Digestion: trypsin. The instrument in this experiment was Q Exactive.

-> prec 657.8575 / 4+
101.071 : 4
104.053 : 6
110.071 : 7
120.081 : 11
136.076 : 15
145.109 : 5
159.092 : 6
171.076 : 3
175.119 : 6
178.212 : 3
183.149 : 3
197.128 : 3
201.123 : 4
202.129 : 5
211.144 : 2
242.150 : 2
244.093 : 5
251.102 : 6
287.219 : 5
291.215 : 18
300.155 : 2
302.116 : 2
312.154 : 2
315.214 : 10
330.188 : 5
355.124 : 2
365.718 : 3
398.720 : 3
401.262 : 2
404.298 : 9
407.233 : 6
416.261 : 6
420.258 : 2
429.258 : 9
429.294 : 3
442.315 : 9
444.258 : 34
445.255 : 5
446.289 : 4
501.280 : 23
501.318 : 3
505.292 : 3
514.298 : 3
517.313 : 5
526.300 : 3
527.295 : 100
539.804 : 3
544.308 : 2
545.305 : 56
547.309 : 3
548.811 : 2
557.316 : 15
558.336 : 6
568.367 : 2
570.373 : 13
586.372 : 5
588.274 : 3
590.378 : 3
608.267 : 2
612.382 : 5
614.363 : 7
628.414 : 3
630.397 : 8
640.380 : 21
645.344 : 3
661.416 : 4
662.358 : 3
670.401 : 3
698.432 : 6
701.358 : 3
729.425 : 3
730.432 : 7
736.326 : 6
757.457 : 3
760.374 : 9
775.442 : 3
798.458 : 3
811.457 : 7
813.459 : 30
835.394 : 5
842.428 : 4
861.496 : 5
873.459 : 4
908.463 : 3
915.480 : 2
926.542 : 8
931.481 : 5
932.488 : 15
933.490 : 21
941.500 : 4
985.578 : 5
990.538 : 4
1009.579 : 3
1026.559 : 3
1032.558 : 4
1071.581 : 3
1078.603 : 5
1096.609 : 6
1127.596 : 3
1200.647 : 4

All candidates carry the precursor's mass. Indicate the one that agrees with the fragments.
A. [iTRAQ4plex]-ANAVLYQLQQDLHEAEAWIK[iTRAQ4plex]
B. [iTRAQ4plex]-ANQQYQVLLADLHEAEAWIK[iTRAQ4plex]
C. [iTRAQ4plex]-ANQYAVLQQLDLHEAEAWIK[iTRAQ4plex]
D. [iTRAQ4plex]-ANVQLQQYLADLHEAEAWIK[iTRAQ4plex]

Selected: D, [iTRAQ4plex]-ANVQLQQYLADLHEAEAWIK[iTRAQ4plex]. The b and y ion matches total 8 for A, 8 for B, 9 for C and 12 for D.

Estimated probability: 99%
Assignments: 291.22 [y(1)+] | 404.30 [y(2)+] | 590.38 [y(3)+] | 661.42 [y(4)+] | 861.50 [y(6)+] | 990.54 [y(7)+] | 1127.60 [y(8)+] | 330.19 [b(2)+] | 429.26 [b(3)+] | 557.32 [b(4)+] | 670.40 [b(5)+] | 798.46 [b(6)+] | 401.26 [a(3)+] | 101.07 [Imm-Q] | 110.07 [Imm-H] | 136.08 [Imm-Y] | 159.09 [Imm-W] | 145.11 [cleaved tag]